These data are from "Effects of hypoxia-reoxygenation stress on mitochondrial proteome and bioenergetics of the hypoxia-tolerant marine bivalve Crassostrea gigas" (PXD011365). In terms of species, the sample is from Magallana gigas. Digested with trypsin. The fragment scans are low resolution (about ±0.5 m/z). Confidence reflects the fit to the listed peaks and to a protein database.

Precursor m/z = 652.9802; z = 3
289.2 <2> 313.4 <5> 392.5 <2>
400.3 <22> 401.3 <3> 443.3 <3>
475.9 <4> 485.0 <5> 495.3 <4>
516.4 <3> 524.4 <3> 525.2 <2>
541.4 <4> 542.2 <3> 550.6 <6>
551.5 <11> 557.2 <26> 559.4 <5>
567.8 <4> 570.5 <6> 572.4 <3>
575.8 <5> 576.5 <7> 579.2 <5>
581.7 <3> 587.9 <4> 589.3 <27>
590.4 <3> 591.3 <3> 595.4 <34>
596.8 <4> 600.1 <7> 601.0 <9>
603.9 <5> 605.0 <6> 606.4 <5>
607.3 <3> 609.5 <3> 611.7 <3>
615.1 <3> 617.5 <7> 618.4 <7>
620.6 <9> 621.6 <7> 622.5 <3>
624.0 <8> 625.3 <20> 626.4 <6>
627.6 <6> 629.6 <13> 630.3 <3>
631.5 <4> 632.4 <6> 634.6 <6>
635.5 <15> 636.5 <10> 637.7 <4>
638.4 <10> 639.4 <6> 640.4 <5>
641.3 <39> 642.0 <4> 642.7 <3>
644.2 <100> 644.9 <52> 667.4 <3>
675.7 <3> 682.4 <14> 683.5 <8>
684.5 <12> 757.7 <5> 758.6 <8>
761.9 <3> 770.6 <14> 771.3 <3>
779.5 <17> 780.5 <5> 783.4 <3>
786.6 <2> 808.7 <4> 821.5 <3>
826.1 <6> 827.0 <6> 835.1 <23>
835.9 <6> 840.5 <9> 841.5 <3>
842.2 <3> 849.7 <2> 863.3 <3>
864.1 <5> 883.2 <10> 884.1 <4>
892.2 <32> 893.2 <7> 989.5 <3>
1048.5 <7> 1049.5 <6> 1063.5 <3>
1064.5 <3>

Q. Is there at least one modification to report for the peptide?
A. No, none.

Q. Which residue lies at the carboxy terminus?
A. Residue: arginine (R).

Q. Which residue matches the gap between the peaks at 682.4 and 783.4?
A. Observed difference: 101.0. Matching residue: threonine (T). Residue mass: 101.0.

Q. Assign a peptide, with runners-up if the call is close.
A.
- SSGGPGFRQDQGTGPQPQR, probability 99%

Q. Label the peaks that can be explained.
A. b4 (289.2), y3 (400.3), y3 isotope (401.3), b6 (443.3), y15+++ (557.2), y17+++ (595.4), y5 (625.3), y5 isotope (626.4), b13-H2O++ (629.6), b13++ (638.4), y6 (682.4), y6 isotope (683.5), y12++ (684.5), b16-H2O++ (770.6), b16++ (779.5), y7 (783.4), y15++ (835.1), y8 (840.5), y8 isotope (841.5), b18-H2O++ or y17-H2O++ (883.2), y17++ or b18++ (892.2), b10 (989.5)

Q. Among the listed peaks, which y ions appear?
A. y3, y5, y6, y7, y8, y12, y15 and y17.

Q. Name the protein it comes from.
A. Ras GTPase-activating protein-binding protein 2 (CGI_10005086, K1QEJ0), residues 299 to 317 (other genes whose proteins hold it: 2).

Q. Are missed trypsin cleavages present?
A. Cleavage was missed after R8, for a total of 1.